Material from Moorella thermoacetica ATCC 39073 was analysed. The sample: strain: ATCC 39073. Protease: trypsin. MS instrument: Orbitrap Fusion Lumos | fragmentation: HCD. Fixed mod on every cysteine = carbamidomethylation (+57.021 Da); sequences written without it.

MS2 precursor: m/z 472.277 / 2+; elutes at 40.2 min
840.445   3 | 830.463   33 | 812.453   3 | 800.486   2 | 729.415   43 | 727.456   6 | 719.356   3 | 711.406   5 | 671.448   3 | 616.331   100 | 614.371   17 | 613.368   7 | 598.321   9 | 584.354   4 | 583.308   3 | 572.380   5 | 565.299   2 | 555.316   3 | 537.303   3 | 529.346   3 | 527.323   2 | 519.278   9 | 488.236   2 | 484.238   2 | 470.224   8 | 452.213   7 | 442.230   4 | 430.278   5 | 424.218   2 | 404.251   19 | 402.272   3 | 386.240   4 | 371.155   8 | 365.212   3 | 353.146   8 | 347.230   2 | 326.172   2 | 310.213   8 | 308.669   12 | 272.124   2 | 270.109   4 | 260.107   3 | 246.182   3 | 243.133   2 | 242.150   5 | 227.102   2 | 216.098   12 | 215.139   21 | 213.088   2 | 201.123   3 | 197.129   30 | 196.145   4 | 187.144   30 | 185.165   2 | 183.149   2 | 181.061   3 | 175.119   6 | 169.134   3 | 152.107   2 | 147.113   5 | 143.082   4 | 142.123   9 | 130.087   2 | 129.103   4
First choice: ITLPDGTVK (very high)
PTMs: none; Molecular formula: C42H74N10O14; Calculated monoisotopic mass: 942.5386 Da; Cleavages seen: 8 of 8; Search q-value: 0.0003; Observed mass: 942.539 Da
Peak assignments:
840.445   3 <unknown> | 830.463   33 <y_8> | 812.453   3 <y_8-H2O> | 800.486   2 <unknown> | 729.415   43 <y_7> | 727.456   6 <unknown> | 719.356   3 <unknown> | 711.406   5 <y_7-H2O> | 671.448   3 <unknown> | 616.331   100 <y_6> | 614.371   17 <unknown> | 613.368   7 <unknown> | 598.321   9 <y_6-H2O> | 584.354   4 <unknown> | 583.308   3 <unknown> | 572.380   5 <unknown> | 565.299   2 <unknown> | 555.316   3 <unknown> | 537.303   3 <unknown> | 529.346   3 <unknown> | 527.323   2 <unknown> | 519.278   9 <y_5> | 488.236   2 <unknown> | 484.238   2 <unknown> | 470.224   8 <int. PDGTV> | 452.213   7 <unknown> | 442.230   4 <unknown> | 430.278   5 <unknown> | 424.218   2 <unknown> | 404.251   19 <y_4> | 402.272   3 <unknown> | 386.240   4 <y_4-H2O> | 371.155   8 <int. PDGT> | 365.212   3 <y_7++> | 353.146   8 <unknown> | 347.230   2 <y_3> | 326.172   2 <int. LPD> | 310.213   8 <b_3-H2O> | 308.669   12 <y_6++> | 272.124   2 <unknown> | 270.109   4 <int. PDG> | 260.107   3 <unknown> | 246.182   3 <y_2> | 243.133   2 <unknown> | 242.150   5 <unknown> | 227.102   2 <unknown> | 216.098   12 <unknown> | 215.139   21 <b_2> | 213.088   2 <int. PD> | 201.123   3 <int. TV> | 197.129   30 <b_2-H2O> | 196.145   4 <unknown> | 187.144   30 <a_2> | 185.165   2 <unknown> | 183.149   2 <unknown> | 181.061   3 <unknown> | 175.119   6 <unknown> | 169.134   3 <unknown> | 152.107   2 <unknown> | 147.113   5 <y_1> | 143.082   4 <unknown> | 142.123   9 <unknown> | 130.087   2 <y_1-NH3> | 129.103   4 <y_1-H2O>
Probable co-eluting peptide: AAEVAVALAK (2+, m/z 471.79): b_2 (143.082) | b_3 (272.124) | y_4 (402.272) | b_5 (442.230) | y_6 (572.380) | y_7 (671.448) | y_8 (800.486)